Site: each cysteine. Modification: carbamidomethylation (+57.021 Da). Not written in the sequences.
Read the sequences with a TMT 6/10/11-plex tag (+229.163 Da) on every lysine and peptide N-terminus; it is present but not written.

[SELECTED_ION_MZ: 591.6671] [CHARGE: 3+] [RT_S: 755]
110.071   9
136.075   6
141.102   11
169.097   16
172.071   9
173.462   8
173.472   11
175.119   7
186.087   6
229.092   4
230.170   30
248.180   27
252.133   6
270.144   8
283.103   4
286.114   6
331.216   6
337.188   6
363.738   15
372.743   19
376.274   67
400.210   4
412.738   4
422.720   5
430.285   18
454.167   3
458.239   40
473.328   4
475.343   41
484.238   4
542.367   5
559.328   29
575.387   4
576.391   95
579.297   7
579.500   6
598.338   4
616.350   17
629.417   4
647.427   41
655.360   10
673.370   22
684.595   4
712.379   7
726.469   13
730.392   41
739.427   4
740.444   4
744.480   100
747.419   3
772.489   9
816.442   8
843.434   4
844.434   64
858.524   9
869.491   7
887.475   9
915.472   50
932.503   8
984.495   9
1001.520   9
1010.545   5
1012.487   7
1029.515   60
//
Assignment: TVEGGGNANPATVK
Match confidence: 99%
Other contenders: -
Mods: only the fixed ones
Elemental formula: C70[13C]8H131N19[15N]2O25
Monoisotopic mass: 1771.9834 Da
Precursor error: -2.2 ppm
Bonds covered: 13 of 13
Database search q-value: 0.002
Source protein: lytic cellulose monooxygenase (C4-dehydrogenating) (CTHT_0022130, G0S408)
Position in protein: 196-209
Precursor neutral mass: 1771.979 Da
Assignments:
mz,ion
744.48,y5+
576.39,y3+
376.27,y1+
844.43,b7+
1029.52,b9+
915.47,b8+
475.34,y2+
647.43,y4+
730.39,b6+
230.17,cleaved tag
559.33,b3+
673.37,b5+
372.74,y5++
430.29,b2+
616.35,b4+
169.10,internal PA
363.74,y5-H2O++
726.47,y5-H2O+
141.10,internal PA-CO
655.36,b5-H2O+
172.07,internal GN
887.48,a8+
858.52,y6+
1001.52,a9+
816.44,a7+
270.14,internal PAT
1012.49,b9-NH3+
712.38,b6-H2O+
331.22,b1+
186.09,internal NA
286.11,internal GGGN
252.13,internal PAT-H2O
229.09,internal GGN
629.42,y4-H2O+
598.34,b4-H2O+

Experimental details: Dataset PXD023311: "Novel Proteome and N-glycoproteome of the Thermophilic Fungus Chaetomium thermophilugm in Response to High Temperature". The sample derives from Thermochaetoides thermophila. Experimental condition: strain: CGMCC 3.17990; material: mycelium; medium: CCM medium; time: 3 days growth; temperature: 30, 50 and 55 °C mixed in one TMT set; fraction: 17. Cleaved with trypsin. MS instrument: Q Exactive Plus | fragmentation: HCD.